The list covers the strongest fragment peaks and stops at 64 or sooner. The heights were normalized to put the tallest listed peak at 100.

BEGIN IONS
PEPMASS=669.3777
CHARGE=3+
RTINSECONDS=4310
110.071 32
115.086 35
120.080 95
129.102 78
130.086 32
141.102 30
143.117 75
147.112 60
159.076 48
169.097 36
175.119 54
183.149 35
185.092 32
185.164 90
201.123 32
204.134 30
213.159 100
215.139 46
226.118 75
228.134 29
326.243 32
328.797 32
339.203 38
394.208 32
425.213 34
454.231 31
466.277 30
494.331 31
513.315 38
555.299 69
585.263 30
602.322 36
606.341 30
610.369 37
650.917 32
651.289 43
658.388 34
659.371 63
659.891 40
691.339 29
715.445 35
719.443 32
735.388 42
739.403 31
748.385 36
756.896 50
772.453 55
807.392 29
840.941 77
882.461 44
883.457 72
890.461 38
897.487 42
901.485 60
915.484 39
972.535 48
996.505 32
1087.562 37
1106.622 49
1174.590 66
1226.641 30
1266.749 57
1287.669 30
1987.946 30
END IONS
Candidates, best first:
#1 LVLPAPQISDAELQE[+57.0215]VVK, more likely than not, 70%
Precursor neutral mass: 2005.111 Da
Labelled peaks: {"213.159": "b2", "185.164": "a2", "129.102": "y1-H2O", "840.941": "y15^2", "1174.590": "y10", "659.371": "y5", "147.112": "y1", "772.453": "y6", "756.896": "y13^2", "972.535": "y8", "897.487": "y16^2", "339.203": "int(PQI)", "1087.562": "y9", "748.385": "y13-NH3^2", "326.243": "b3", "719.443": "b7", "394.208": "int(PAPQ)", "130.086": "y1-NH3", "494.331": "b5", "1287.669": "y11"}

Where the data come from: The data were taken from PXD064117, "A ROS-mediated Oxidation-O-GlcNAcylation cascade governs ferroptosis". Source organism: Homo sapiens. The study examines how ferroptosis-induced reactive oxygen species oxidise and activate O-GlcNAc transferase (OGT), which O-GlcNAcylates FOXK2 to drive SLC7A11 transcription and ferroptosis resistance in hepatocellular carcinoma. Immunoprecipitated FOXK2 and gel-purified OGT were digested and analysed by LC-MS/MS to map O-GlcNAcylation and oxidation sites. FOXK2 immunoprecipitates digested by S-Trap with trypsin/LysC; OGT gel bands in-gel trypsin digested, C8 ZipTip cleanup. nanoAcquity UPLC C18 nanoLC on Orbitrap Fusion Lumos; HCD-product-dependent EThcD for FOXK2, HCD for OGT. Sample conditions: material: immunoprecipitated FOXK2 protein; extract: FOXK2 immunoprecipitation, S-Trap digest. The protease used was trypsin. Setup: Orbitrap Fusion Lumos, HCD.